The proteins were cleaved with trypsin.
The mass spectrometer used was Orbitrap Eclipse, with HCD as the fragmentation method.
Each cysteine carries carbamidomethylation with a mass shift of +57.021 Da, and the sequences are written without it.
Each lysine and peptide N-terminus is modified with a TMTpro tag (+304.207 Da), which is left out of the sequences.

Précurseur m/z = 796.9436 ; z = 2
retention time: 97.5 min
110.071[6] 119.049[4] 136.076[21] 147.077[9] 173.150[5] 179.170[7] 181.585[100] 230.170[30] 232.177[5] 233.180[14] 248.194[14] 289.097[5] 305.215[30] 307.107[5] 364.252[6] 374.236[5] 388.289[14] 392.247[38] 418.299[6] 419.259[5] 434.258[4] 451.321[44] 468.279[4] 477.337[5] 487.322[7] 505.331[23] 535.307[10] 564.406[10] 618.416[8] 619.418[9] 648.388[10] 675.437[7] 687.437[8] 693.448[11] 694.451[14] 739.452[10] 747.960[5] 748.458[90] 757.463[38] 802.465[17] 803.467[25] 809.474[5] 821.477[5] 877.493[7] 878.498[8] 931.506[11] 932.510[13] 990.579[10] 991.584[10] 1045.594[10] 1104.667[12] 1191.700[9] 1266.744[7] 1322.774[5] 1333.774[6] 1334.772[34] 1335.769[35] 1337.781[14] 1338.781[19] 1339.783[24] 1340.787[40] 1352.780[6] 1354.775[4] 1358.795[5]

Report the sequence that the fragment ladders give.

The precursor at m/z 796.9436 with charge 2+ has a neutral mass of 1591.873 Da.

The y series goes from the C-terminus, and its starting value is water plus a proton (19.018):
y1 451.321: +432.303 = K(+304.21)
y2 564.406: +113.085 = L/I
y3 693.448: +129.042 = E
From the last y ion up to MH+: 899.43 = residues not identified by this step

b ions, from the N-terminus, starting at a proton (1.007):
b1 392.247: +391.240 = S with the terminal +304.21
b2 505.331: +113.084 = L/I
b3 618.416: +113.085 = L/I

Between the cleavages of b 618.416 and y 693.448, by the precursor mass: 282.02 = residues not identified by this step

Combined: SLL[gap 282.02]ELK. These steps give only the mass of each gap. L is written for L/I.

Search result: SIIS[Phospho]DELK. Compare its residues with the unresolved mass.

S[Phospho]D weighs 282.025, for the gap of 282.02.
Peptide mass: 1591.872 Da (calculated).

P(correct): 99%
Ions assigned: 305.215 -> tag ion | 364.252 -> a1 | 392.247 -> b1 | 451.321 -> y1 | 477.337 -> a2 | 487.322 -> b2-H2O | 505.331 -> b2 | 564.406 -> y2 | 618.416 -> b3 | 675.437 -> y3-H2O | 687.437 -> b4-H3PO4 | 693.448 -> y3 | 747.960 -> precursor-H3PO4++ | 802.465 -> b5-H3PO4 | 877.493 -> y5-H3PO4 | 878.498 -> y5-H3PO4 iso1 | 931.506 -> b6-H3PO4 | 932.510 -> b6-H3PO4 iso1 | 990.579 -> y6-H3PO4 | 991.584 -> y6-H3PO4 iso1